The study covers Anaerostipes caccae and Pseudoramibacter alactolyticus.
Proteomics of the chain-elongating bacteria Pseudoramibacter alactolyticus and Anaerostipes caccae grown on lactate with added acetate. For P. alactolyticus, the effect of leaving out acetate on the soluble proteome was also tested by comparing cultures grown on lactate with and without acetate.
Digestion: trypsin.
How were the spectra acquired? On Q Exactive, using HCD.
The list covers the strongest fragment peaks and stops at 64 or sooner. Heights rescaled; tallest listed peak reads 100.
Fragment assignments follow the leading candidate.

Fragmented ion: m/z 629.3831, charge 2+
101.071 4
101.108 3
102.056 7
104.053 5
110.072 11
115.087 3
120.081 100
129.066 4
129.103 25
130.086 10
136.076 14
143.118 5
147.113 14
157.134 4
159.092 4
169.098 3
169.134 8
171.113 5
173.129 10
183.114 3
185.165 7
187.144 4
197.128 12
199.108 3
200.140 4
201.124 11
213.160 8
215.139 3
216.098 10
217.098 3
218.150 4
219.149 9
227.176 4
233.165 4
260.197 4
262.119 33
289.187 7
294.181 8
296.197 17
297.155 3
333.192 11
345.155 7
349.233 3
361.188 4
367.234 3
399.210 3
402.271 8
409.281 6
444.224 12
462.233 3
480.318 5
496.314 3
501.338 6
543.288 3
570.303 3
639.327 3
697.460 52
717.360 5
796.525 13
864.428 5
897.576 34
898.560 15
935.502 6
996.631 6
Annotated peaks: 147.113 is y1+, 218.150 is y2+, 289.187 is y3+, 402.271 is y4+, 501.338 is y5+, 697.460 is y7+, 349.233 is y7++, 796.525 is y8+, 897.576 is y9+, 262.119 is b3+, 361.188 is b4+, 462.233 is b5+, 129.103 is y1-H2O+, 130.086 is y1-NH3+, 200.140 is y2-H2O+, 201.124 is y2-NH3+, 444.224 is b5-H2O+, 543.288 is b6-H2O+, 333.192 is a4+, 169.134 is VP-CO internal, 185.165 is VI-CO internal, 197.128 is VP internal, 213.160 is VI internal, 296.197 is VPV internal, 409.281 is PVVI internal, 480.318 is PVVIA internal, 101.108 is Imm-K, 120.081 is Imm-F
Best hit: GGFVTVPVVIAAK 0.99
Mods: none | Theoretical neutral mass: 1256.7493 Da | Mass error: +1.9 ppm | Share of listed intensity explained: 68% | Protein match: UDP-N-acetylglucosamine--N-acetylmuramyl-(pentapeptide) pyrophosphoryl-undecaprenol N-acetylglucosamine transferase (murG, B0MH80) | Protein positions: 99-111 | Measured neutral mass: 1256.752 Da | Order not fixed by the main ion series: G1-F3, P7-V8